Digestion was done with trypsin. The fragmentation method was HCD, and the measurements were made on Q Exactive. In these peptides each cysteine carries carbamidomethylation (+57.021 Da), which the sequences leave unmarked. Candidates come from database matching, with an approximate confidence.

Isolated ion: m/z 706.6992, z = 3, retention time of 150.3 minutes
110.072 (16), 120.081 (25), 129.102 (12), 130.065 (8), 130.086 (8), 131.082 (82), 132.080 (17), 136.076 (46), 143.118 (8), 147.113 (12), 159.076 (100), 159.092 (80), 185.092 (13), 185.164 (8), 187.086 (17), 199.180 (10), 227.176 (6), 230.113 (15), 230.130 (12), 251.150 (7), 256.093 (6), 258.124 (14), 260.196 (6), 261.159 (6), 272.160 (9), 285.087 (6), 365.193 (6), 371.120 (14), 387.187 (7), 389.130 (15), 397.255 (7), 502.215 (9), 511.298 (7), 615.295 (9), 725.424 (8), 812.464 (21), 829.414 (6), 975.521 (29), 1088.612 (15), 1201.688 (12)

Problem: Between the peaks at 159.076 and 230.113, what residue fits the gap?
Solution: The gap comes to 71.037. The residue that fits is alanine (A), residue mass 71.037.

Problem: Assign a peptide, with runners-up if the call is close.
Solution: SAAWDETGVLLYSTLNHIK
ID confidence: almost certain
Could also be: nothing close

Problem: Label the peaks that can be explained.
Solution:
* 110.072 = imm H
* 129.102 = y_1-H2O+
* 130.086 = y_1-NH3+
* 131.082 = a_2+
* 136.076 = imm Y
* 147.113 = y_1+
* 159.076 = b_2+
* 159.092 = imm W
* 199.180 = internal LL-CO
* 227.176 = internal LL
* 230.113 = b_3+
* 230.130 = internal AW-CO
* 251.150 = internal HI
* 258.124 = internal AW
* 260.196 = y_2+
* 365.193 = internal LNH
* 387.187 = internal ETGV
* 397.255 = y_3+
* 511.298 = y_4+
* 725.424 = y_6+
* 812.464 = y_7+
* 975.521 = y_8+
* 1088.612 = y_9+
* 1201.688 = y_10+

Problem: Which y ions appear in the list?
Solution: y1, y2, y3, y4, y6, y7, y8, y9 and y10.

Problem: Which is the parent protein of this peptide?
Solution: Coatomer subunit alpha (DASC09_006760, A0AAV5QF46, Saccharomycopsis crataegensis), residues 547 to 565.

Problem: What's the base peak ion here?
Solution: The ion observed at m/z 159.076 is b_2+. It represents the first 2 residues (SA), charge 1+.

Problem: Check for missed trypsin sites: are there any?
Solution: Missed sites: 0.